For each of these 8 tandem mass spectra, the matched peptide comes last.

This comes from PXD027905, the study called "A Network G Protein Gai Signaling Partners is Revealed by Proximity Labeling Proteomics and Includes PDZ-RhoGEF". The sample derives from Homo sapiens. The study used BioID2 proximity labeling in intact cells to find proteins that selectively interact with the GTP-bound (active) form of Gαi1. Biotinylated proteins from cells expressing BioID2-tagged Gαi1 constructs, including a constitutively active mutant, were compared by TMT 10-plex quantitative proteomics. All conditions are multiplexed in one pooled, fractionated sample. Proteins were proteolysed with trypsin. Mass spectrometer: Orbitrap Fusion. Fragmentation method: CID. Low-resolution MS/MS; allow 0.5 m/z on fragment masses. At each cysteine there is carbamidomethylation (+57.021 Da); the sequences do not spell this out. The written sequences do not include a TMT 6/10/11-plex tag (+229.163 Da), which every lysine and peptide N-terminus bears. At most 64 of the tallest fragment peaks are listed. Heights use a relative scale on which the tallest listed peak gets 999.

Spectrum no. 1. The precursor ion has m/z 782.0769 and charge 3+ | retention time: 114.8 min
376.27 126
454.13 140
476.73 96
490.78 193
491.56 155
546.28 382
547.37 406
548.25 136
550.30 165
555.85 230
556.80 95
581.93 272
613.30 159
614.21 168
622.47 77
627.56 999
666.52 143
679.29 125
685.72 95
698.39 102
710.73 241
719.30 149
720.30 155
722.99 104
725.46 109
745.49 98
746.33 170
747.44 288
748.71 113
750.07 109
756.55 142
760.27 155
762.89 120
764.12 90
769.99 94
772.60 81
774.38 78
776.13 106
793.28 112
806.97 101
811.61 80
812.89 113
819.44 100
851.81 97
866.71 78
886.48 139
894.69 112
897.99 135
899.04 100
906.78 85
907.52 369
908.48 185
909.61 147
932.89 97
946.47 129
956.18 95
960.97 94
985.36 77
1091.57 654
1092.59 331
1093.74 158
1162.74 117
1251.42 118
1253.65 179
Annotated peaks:
376.27,y1
490.78,b6²⁺
546.28,y8²⁺
547.37,b7²⁺
550.30,y3
627.56,b8²⁺
666.52,b4
679.29,y4
719.30,b10²⁺
897.99,b13²⁺
907.52,y6
908.48,y6 M+1
985.36,b15²⁺
1091.57,y8
1092.59,y8 M+1
1251.42,y9
1253.65,b8
Ranked matches:
1) HVTVWQLCPSPMESSK [firm, 99%]
Molecular formula: C98[13C]8H168N24[15N]2O29S2 | Matched intensity: 44% | Bond coverage: 8 of 15 | Order taken from the database: H1-V4, W5-Q6, P9-S10, P11-M12

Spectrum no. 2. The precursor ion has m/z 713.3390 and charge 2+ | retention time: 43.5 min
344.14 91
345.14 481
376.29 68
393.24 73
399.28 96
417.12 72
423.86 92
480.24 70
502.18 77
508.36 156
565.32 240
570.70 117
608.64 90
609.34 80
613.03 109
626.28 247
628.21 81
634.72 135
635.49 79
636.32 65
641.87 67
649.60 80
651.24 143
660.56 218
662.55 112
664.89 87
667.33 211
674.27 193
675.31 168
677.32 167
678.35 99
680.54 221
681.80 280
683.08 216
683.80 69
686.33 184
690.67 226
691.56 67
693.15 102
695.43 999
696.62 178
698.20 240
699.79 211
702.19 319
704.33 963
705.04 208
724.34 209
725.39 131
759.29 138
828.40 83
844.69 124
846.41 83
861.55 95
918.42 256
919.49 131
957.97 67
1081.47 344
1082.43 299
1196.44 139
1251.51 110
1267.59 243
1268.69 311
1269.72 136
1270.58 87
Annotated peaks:
345.14,b1
399.28,y4-H2O
417.12,y4
423.86,b6²⁺
480.24,a2
508.36,b2
565.32,b3
667.33,y6
674.27,a4
702.19,b4
704.33,parent-H2O²⁺
724.34,y7
759.29,b5
828.40,b6-H2O
846.41,b6
918.42,y9
919.49,y9 M+1
1081.47,y10
1082.43,y10 M+1
1251.51,b10
Ranked matches:
1) DYGHGSYGGQR [firm, 99%]
Molecular formula: C58[13C]4H89N18[15N]O20 | Matched intensity: 39% | Bond coverage: 8 of 10 | Order taken from the database: G8-Q10

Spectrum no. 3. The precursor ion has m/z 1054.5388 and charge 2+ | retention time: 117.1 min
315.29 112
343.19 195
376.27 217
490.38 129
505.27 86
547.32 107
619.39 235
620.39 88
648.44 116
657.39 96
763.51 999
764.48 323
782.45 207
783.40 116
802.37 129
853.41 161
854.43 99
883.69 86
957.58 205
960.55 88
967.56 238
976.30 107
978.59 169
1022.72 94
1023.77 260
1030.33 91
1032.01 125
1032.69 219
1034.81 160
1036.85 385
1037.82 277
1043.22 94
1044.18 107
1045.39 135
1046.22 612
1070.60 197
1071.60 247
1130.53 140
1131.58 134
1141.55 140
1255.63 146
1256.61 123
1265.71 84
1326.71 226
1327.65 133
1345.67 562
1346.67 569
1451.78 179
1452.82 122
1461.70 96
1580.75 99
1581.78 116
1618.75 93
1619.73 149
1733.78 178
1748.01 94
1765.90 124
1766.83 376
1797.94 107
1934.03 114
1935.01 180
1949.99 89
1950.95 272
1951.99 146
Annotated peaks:
315.29,a1
343.19,b1
376.27,y1
490.38,b2
505.27,y2
547.32,b3
619.39,y3
648.44,b4
763.51,b5
764.48,b5 M+1
782.45,y4
783.40,y4 M+1
853.41,y5
854.43,y5 M+1
883.69,y13²⁺
960.55,b7-H2O
967.56,y6
978.59,b7
1045.39,parent-H2O²⁺
1130.53,y7
1141.55,b8
1255.63,b9
1256.61,b9 M+1
1326.71,b10
1345.67,y9
1346.67,y9 M+1
1461.70,a11
1618.75,y12
1765.90,y13
Ranked matches:
1) IFGTDSQYNAYNEK [firm, 99%]
Molecular formula: C89[13C]8H144N20[15N]2O30 | Matched intensity: 50% | Bond coverage: 12 of 13 | Order taken from the database: S6-Q7

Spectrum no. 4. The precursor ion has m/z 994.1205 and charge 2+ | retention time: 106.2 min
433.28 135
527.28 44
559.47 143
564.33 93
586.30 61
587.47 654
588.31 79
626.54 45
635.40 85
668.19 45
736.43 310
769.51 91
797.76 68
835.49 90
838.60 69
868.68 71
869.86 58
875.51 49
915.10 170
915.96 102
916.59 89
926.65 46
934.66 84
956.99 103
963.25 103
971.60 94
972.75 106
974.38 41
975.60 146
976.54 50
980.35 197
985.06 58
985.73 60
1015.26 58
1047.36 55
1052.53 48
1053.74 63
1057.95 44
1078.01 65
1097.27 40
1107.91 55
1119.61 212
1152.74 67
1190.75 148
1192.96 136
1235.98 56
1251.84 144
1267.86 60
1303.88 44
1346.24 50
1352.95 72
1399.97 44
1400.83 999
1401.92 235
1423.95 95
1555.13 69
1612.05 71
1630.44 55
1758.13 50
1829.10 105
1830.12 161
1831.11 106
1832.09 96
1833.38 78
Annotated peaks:
433.28,y2
559.47,a1
564.33,y3
587.47,b1
588.31,b1 M+1
626.54,b8²⁺
635.40,y4
736.43,y5
769.51,a3
835.49,y6
868.68,b4
916.59,y7-H2O
934.66,y7
985.06,parent-H2O²⁺
1053.74,b6
1119.61,y9
1152.74,b7
1190.75,y10
1251.84,b8
1303.88,y11
1352.95,b9
1400.83,y12
1401.92,y12 M+1
1423.95,b10
1555.13,b11
1612.05,b12
Ranked matches:
1) KPIAGQVVTAMGK [firm, 99%]
Molecular formula: C81[13C]12H162N19[15N]3O22S | Matched intensity: 59% | Bond coverage: 11 of 12 | Order taken from the database: G5-Q6

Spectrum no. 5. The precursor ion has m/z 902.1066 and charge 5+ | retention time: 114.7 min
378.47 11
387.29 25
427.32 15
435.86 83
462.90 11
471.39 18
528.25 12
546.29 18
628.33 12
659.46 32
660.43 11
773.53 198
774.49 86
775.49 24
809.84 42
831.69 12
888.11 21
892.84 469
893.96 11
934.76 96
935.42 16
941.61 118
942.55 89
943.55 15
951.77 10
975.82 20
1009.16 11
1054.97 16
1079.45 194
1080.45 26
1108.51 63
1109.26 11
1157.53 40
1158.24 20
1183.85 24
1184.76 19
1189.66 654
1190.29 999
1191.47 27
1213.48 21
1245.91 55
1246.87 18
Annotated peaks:
387.29,y3
435.86,b6²⁺
659.46,b4
660.43,b4 M+1
773.53,b5
774.49,b5 M+1
941.61,b7
942.55,b7 M+1
1079.45,y24³⁺
1189.66,y27³⁺
Ranked matches:
1) TQSLNPAPFSPLTAQQMKPEKPSTLQRPQETVIR [good, 90%]
Molecular formula: C191[13C]12H336N51[15N]3O58S | Matched intensity: 41% | Bond coverage: 6 of 33 | Order taken from the database: T1-L4, P8-S10, P11-T31, V32-R34

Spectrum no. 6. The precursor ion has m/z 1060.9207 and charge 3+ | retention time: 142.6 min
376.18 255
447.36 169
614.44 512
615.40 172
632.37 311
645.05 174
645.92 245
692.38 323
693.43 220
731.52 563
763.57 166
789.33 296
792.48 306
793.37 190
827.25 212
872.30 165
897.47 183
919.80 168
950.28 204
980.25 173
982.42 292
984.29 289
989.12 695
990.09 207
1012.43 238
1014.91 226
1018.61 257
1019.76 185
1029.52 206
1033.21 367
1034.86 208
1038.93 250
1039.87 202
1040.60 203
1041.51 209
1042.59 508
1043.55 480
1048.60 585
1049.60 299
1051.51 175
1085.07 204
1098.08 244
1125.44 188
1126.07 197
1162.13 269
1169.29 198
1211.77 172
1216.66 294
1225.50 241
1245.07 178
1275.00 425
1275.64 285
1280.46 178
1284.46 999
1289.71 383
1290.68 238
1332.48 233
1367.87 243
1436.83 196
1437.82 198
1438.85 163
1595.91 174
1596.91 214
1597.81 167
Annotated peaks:
376.18,y1
447.36,y2
614.44,b3
615.40,b3 M+1
632.37,y4
731.52,y5
980.25,y17²⁺ or b17-H2O²⁺
989.12,b17²⁺
1012.43,b7
1018.61,y8
1019.76,y8 M+1
1085.07,y19²⁺
1126.07,b19²⁺
1169.29,b20²⁺
1216.66,b21-H2O²⁺
1275.00,b22²⁺
1284.46,y23²⁺
1332.48,b23²⁺
1367.87,b24²⁺
Ranked matches:
1) RLDPGLMPLPDTAAGLEWSSLVNAAK [good, 90%]
Molecular formula: C137[13C]8H236N34[15N]2O41S | Matched intensity: 36% | Bond coverage: 11 of 25 | Order taken from the database: R1-D3, P4-M7, P8-E17

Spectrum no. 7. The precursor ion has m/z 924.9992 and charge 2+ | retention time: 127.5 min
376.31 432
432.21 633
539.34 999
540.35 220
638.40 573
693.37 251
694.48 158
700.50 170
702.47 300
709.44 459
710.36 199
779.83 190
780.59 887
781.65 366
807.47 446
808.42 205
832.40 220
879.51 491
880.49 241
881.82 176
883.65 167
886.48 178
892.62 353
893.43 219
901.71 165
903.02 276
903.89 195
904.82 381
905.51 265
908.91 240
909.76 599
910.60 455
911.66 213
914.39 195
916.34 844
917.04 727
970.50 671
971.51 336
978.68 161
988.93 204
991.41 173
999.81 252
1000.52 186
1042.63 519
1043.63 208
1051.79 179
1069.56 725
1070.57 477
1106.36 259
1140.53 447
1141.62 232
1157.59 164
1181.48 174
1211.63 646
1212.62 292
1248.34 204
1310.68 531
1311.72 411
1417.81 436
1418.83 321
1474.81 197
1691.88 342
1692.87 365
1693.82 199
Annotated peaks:
376.31,y1
432.21,b2
539.34,y2
540.35,y2 M+1
638.40,y3
693.37,b4
709.44,y4
710.36,y4 M+1
780.59,y5
781.65,y5 M+1
807.47,b5
808.42,b5 M+1
879.51,y6
880.49,y6 M+1
916.34,parent-H2O²⁺
970.50,b6
971.51,b6 M+1
1042.63,y7
1043.63,y7 M+1
1069.56,b7
1070.57,b7 M+1
1140.53,b8
1141.62,b8 M+1
1211.63,b9
1212.62,b9 M+1
1310.68,b10
1311.72,b10 M+1
1417.81,y10
1418.83,y10 M+1
Ranked matches:
1) SDFNNYVAAVYK [firm, 99%]
Molecular formula: C80[13C]8H131N17[15N]2O24 | Matched intensity: 60% | Bond coverage: 9 of 11 | Order taken from the database: S1-D2, F3-N4

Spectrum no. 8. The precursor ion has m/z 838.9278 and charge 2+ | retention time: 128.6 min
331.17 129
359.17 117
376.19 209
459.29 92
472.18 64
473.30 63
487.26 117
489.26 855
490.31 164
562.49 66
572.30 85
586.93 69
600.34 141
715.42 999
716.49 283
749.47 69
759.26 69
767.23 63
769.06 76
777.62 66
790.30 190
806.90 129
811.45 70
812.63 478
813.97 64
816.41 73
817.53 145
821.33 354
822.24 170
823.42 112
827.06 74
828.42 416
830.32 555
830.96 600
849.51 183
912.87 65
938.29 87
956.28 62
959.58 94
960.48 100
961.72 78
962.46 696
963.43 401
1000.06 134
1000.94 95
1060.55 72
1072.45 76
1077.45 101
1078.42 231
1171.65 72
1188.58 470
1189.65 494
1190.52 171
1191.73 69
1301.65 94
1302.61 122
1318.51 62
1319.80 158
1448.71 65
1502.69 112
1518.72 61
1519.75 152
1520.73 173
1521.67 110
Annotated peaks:
331.17,a1
359.17,b1
376.19,y3
459.29,a2
472.18,y4-NH3
487.26,b2
489.26,y4
490.31,y4 M+1
572.30,a3
586.93,y10-H2O²⁺
600.34,b3
715.42,b4
716.49,b4 M+1
811.45,b5-NH3
828.42,b5
830.32,parent-H2O²⁺
849.51,y7
959.58,b6
962.46,y8
963.43,y8 M+1
1060.55,y9-NH3
1077.45,y9
1171.65,b8-NH3
1188.58,b8
1190.52,y10
1301.65,b9
1318.51,y11
1502.69,b11
Ranked matches:
1) EQLDIMNDLSNR [firm, 99%]
Molecular formula: C66[13C]4H118N19[15N]O25S | Matched intensity: 57% | Bond coverage: 9 of 11 | Order taken from the database: N7-D8, S10-N11